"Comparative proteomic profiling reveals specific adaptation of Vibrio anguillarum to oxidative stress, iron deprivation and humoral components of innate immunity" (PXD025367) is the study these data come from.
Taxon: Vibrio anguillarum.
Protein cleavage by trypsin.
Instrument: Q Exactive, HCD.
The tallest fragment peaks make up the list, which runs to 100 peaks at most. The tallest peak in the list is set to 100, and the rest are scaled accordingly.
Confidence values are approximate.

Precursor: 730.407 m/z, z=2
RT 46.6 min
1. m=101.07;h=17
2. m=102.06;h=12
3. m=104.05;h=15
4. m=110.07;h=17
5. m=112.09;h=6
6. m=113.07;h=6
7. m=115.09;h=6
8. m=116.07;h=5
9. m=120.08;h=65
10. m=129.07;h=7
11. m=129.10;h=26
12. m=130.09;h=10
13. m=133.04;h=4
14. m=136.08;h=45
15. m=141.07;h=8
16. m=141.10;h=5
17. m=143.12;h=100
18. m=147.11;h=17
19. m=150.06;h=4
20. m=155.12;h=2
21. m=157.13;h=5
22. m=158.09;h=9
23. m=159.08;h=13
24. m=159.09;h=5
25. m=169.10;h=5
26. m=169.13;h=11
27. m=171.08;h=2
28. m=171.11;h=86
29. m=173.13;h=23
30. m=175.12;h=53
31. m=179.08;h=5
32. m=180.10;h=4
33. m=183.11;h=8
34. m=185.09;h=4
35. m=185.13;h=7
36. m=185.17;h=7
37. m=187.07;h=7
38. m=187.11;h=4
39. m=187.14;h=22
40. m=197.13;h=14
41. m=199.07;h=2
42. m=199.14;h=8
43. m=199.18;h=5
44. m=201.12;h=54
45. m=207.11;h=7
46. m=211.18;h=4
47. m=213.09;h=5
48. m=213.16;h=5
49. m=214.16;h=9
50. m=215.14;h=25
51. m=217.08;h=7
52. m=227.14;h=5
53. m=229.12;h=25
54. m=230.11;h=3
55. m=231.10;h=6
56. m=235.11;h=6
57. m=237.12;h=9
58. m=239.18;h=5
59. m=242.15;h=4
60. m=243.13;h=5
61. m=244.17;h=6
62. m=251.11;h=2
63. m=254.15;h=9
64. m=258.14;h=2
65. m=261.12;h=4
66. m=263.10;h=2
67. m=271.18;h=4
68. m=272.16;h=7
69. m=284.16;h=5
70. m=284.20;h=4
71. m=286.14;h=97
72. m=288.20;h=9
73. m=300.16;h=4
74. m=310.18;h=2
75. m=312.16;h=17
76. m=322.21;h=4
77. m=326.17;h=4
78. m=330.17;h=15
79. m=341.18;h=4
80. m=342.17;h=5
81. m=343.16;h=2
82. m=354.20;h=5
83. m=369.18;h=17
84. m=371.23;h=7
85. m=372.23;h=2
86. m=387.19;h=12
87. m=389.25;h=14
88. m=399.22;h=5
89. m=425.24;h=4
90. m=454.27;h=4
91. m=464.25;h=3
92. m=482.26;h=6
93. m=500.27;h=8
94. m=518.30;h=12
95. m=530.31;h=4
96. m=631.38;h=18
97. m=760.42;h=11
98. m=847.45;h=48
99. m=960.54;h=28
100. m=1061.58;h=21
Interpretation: GLDLTLSELETLR, high, 99%
Modified residues: none
Chemical formula: C63H110N16O23
Monoisotopic mass: 1458.7930 Da
Explained intensity: 60%
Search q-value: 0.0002
Residues whose order the peaks leave open: G1-L2
Annotation: 175.12 is y1 | 288.20 is y2 | 389.25 is y3 | 518.30 is y4 | 631.38 is y5 | 760.42 is y6 | 847.45 is y7 | 960.54 is y8 | 1061.58 is y9 | 171.11 is b2 | 286.14 is b3 | 399.22 is b4 | 500.27 is b5 | 158.09 is y1-NH3 | 271.18 is y2-NH3 | 372.23 is y3-NH3 | 482.26 is b5-H2O | 143.12 is a2 | 258.14 is a3 | 371.23 is a4 | 173.13 is internal LS-CO | 183.11 is internal LS-H2O | 187.14 is internal LT-CO | 197.13 is internal LT-H2O | 199.07 is internal SE-H2O | 201.12 is internal LS | 213.09 is internal ET-H2O | 215.14 is internal LT | 217.08 is internal SE | 229.12 is internal LD | 231.10 is internal ET | 243.13 is internal EL | 312.16 is internal DLT-H2O | 330.17 is internal DLT | 102.06 is E immonium | 112.09 is R-NH3 immonium